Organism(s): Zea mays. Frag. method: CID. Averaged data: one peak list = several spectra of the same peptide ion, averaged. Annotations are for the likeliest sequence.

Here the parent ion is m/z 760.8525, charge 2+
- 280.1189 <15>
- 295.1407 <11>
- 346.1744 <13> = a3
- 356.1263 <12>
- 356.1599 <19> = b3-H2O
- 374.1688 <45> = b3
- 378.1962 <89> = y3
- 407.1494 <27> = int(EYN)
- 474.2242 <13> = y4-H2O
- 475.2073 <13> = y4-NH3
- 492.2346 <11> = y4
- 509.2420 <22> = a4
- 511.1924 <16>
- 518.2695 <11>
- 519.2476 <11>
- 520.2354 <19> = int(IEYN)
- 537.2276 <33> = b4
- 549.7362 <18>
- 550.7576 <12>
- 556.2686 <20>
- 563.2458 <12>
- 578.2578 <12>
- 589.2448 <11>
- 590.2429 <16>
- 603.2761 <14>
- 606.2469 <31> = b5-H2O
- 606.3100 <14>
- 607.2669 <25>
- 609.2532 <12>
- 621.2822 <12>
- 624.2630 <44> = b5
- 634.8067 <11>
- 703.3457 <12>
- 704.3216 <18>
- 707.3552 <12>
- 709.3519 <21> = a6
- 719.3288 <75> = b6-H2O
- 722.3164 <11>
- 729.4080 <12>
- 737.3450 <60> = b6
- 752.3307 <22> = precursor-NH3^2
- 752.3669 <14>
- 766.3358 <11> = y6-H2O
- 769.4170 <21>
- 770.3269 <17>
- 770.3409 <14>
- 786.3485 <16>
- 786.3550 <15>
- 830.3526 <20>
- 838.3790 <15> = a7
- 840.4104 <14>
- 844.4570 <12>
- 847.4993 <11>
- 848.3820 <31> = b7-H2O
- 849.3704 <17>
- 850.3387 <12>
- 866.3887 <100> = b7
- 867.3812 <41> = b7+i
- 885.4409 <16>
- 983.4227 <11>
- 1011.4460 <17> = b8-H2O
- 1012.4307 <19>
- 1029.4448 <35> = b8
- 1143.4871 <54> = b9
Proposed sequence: EMLYSIEYNPVY (0.99)
Calculated mass: 1519.6905 Da
Matched intensity: 61%
Cleavages seen: 7 of 11
Residues whose order the peaks leave open: E1-L3, P10-Y12